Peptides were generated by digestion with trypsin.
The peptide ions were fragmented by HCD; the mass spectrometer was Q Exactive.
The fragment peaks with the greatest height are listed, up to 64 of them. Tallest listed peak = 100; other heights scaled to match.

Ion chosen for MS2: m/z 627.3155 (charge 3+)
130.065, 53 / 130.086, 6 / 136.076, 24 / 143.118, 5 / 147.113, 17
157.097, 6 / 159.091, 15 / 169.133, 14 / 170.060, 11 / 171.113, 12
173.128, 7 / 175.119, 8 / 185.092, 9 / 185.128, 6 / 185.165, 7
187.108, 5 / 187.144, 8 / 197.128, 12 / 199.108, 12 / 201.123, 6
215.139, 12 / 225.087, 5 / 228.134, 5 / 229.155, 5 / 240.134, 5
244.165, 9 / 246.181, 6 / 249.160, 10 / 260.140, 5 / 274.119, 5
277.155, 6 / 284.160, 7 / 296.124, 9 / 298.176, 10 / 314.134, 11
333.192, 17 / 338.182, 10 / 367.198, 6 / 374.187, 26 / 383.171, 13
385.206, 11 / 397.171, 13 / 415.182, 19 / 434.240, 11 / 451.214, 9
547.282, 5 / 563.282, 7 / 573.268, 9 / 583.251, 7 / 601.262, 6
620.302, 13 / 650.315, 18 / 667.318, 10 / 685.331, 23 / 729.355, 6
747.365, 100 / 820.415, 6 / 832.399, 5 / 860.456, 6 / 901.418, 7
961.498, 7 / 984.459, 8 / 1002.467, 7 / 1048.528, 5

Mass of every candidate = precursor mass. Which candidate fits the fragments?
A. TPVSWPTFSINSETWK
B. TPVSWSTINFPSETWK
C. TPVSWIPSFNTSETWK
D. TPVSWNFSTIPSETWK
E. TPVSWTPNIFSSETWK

Result: D, TPVSWNFSTIPSETWK. Matched b and y ion counts: 8 for A, 10 for B, 8 for C, 15 for D and 8 for E.

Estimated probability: 99%
What each peak is:
130.086,y1-NH3
147.113,y1
157.097,int PS-CO
159.091,imm. W
169.133,int PV-CO
171.113,a2
185.092,int PS
187.108,int VS
187.144,int TI-CO
197.128,int PV
199.108,b2
215.139,int TI
274.119,int SW
284.160,int PVS
296.124,int PSE-H2O
298.176,b3
314.134,int PSE
333.192,y2
367.198,b4-H2O
374.187,y6++
385.206,b4
415.182,int PSET
434.240,y3
563.282,y4
601.262,int PSETW
650.315,y5
667.318,b6-H2O
685.331,b6
729.355,y6-H2O
747.365,y6
832.399,b7
860.456,y7
901.418,b8-H2O
961.498,y8
1002.467,b9-H2O
1048.528,y9